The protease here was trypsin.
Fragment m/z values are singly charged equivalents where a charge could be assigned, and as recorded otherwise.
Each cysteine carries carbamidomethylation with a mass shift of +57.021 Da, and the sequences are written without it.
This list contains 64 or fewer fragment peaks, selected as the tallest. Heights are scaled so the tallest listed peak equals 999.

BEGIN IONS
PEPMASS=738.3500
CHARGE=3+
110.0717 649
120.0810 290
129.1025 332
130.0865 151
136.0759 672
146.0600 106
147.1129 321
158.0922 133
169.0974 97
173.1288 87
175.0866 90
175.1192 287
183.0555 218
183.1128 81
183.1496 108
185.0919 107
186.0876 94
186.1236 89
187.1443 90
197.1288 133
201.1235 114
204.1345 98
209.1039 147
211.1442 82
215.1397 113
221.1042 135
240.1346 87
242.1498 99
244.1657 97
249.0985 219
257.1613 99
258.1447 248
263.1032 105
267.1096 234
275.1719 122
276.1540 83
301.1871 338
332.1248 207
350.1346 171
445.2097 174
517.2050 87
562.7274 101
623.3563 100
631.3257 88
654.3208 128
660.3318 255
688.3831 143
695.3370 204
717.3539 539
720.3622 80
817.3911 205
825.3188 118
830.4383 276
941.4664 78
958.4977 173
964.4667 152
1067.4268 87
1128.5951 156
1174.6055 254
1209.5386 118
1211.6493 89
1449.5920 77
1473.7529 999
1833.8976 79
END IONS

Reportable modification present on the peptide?
Yes. Present: oxidation on M8.

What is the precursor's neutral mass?
M = (m/z − 1.00728) × 3 = 2212.028 Da.

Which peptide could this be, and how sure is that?
* EHEEYHIM(ox)GLQLGPTEASR (0.99)

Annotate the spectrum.
ion	m/z
H immonium	110.0717
Y immonium	136.0759
y1-NH3	158.0922
y1	175.1192
b2-H2O	249.0985
b4^2	263.1032
b2	267.1096
y4-NH3	445.2097
b9-H2O^2	562.7274
y6	660.3318
y18^3	695.3370
y7	717.3539
b6	825.3188
y8	830.4383
y9-NH3	941.4664
y9	958.4977
b8-H2O	1067.4268
y11	1128.5951